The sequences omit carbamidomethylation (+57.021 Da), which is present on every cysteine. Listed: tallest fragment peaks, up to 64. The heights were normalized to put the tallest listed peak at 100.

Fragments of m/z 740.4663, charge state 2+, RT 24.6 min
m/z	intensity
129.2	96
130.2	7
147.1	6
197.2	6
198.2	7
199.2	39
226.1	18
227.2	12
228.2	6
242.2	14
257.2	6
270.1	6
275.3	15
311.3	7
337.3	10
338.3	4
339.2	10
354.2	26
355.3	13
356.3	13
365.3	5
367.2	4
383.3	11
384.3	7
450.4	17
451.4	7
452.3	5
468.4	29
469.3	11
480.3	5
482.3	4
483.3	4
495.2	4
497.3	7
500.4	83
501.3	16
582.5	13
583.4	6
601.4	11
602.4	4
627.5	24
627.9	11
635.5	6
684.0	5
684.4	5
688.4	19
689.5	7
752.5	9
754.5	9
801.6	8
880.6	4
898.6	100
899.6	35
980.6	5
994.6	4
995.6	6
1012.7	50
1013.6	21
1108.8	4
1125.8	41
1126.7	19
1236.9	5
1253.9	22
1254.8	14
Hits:
#1 IIKLNPLSTPQKK [0.99]
Modifications: none
Elemental formula: C68H122N18O18
Calculated monoisotopic mass: 1478.9184 Da
Error: -0.3 ppm
Matched intensity: 77%
Backbone bonds with an ion: 11 of 12
Measured neutral mass: 1478.918 Da
Matched peaks:
y1: 147.1
y2: 275.3
y4: 500.4
y5: 601.4
y6: 688.4
y7: 801.6
y8: 898.6
y9: 1012.7
y10: 1125.8
y11: 1253.9
y11++: 627.5
y12++: 684.0
b2: 227.2
b3: 355.3
b4: 468.4
b5: 582.5
b9: 980.6
y1-H2O: 129.2
y2-H2O: 257.2
y4-H2O: 482.3
y4-NH3: 483.3
y8-H2O: 880.6
y9-H2O: 994.6
y9-NH3: 995.6
y10-NH3: 1108.8
b3-H2O: 337.3
b4-H2O: 450.4
a2: 199.2
b4 isotope: 469.3
y4 isotope: 501.3
y5 isotope: 602.4
y6 isotope: 689.5
y8 isotope: 899.6
y9 isotope: 1013.6
y10 isotope: 1126.7
y11 isotope: 1254.8

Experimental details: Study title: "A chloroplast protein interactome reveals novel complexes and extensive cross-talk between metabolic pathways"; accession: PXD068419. This sample is of Chlamydomonas reinhardtii origin. Cryo-ground cells, digitonin solubilization, anti-FLAG magnetic bead pull-down with 3xFLAG peptide elution, short SDS-PAGE, in-gel trypsin digestion; nanoLC C18 30-min gradient, Orbitrap Fusion Lumos DDA positive mode, HCD ion-trap MS2. Conditions of this sample: material: cells; genotype: expressing Venus-3xFLAG-tagged chloroplast protein; treatment: anti-FLAG affinity purification; medium: TP medium, air bubbling, 150 umol photons m-2 s-1 light; extract: FLAG pull-down eluate, in-gel tryptic digest. Peptides were produced with trypsin as the protease. Analysis was carried out on Orbitrap Fusion Lumos. The fragment scans are low resolution (about ±0.5 m/z).